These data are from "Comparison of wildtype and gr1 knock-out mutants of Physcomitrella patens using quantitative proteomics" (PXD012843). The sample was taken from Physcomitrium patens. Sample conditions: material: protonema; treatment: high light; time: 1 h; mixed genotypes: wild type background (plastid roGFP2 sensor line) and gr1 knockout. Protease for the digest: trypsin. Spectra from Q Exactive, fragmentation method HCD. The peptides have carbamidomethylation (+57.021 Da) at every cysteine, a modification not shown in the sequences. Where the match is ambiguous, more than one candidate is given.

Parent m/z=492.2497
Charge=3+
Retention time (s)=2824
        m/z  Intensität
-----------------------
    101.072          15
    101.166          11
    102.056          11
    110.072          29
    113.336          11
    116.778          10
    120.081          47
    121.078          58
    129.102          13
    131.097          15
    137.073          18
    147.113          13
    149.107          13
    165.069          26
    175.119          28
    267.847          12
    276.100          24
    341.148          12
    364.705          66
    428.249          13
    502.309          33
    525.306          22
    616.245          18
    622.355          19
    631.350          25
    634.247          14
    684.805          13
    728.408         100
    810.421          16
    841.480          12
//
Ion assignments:
175.12,y1 +R
502.31,y4 +AQK
631.35,y5 +E
728.41,y6 +P
364.71,y6++
841.48,y7 +L
276.10,b2 +M(+15.99)Q
634.25,b6
616.25,b6-H2O
101.07,Imm-Q
102.06,Imm-E
Top candidate: M(+15.99)QADATLPEAQKR (prob. 99%)
PTMs: oxidation on M1 | Mass error: +1.8 ppm | Intensity explained: 48% | Cleavages seen: 6 of 12 | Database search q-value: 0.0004 | Precursor neutral mass: 1473.727 Da